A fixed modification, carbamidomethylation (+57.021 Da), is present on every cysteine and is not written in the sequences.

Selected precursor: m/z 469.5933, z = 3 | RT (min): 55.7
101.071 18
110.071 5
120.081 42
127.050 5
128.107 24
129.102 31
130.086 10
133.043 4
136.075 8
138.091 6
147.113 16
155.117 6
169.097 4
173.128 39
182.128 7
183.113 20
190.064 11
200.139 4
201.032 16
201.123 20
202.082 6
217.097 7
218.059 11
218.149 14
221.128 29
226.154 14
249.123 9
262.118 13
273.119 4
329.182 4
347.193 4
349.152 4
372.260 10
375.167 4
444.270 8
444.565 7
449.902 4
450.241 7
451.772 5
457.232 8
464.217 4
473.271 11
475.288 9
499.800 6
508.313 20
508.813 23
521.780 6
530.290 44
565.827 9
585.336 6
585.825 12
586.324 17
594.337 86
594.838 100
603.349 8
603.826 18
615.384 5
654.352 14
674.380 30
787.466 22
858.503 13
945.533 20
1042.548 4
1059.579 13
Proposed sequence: VTFNSALAQKEAK
Reliability: 99%
Mass error: +1.1 ppm; Species: Homo sapiens; Residues the ladder does not order: none
Fragment annotation:
101.071 18 Imm-Q
110.071 5 unassigned
120.081 42 Imm-F
127.050 5 unassigned
128.107 24 unassigned
129.102 31 y1-H2O
130.086 10 y1-NH3
133.043 4 unassigned
136.075 8 unassigned
138.091 6 unassigned
147.113 16 y1
155.117 6 unassigned
169.097 4 unassigned
173.128 39 a2
182.128 7 unassigned
183.113 20 b2-H2O
190.064 11 unassigned
200.139 4 y2-H2O
201.032 16 unassigned
201.123 20 b2
202.082 6 int. NS
217.097 7 unassigned
218.059 11 unassigned
218.149 14 y2
221.128 29 int. TF-CO
226.154 14 unassigned
249.123 9 int. TF
262.118 13 int. FN
273.119 4 int. NSA
329.182 4 y3-H2O
347.193 4 y3
349.152 4 int. FNS
372.260 10 unassigned
375.167 4 unassigned
444.270 8 unassigned
444.565 7 unassigned
449.902 4 unassigned
450.241 7 unassigned
451.772 5 unassigned
457.232 8 unassigned
464.217 4 unassigned
473.271 11 y9++
475.288 9 y4
499.800 6 unassigned
508.313 20 unassigned
508.813 23 unassigned
521.780 6 unassigned
530.290 44 y10++
565.827 9 unassigned
585.336 6 y5-H2O
585.825 12 unassigned
586.324 17 y5-NH3
594.337 86 unassigned
594.838 100 unassigned
603.349 8 y5
603.826 18 y11++
615.384 5 unassigned
654.352 14 y12++
674.380 30 y6
787.466 22 y7
858.503 13 y8
945.533 20 y9
1042.548 4 unassigned
1059.579 13 y10

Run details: Sample organism: Homo sapiens. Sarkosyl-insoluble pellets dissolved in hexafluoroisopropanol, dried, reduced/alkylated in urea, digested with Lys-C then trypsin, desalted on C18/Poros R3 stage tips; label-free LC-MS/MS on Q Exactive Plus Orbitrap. Experimental condition: material: brain; extract: sarkosyl-insoluble fraction; clinical group: Parkinson's disease; method: label-free LC-MS/MS, Q Exactive Plus. enzyme=trypsin. The fragmentation method was HCD.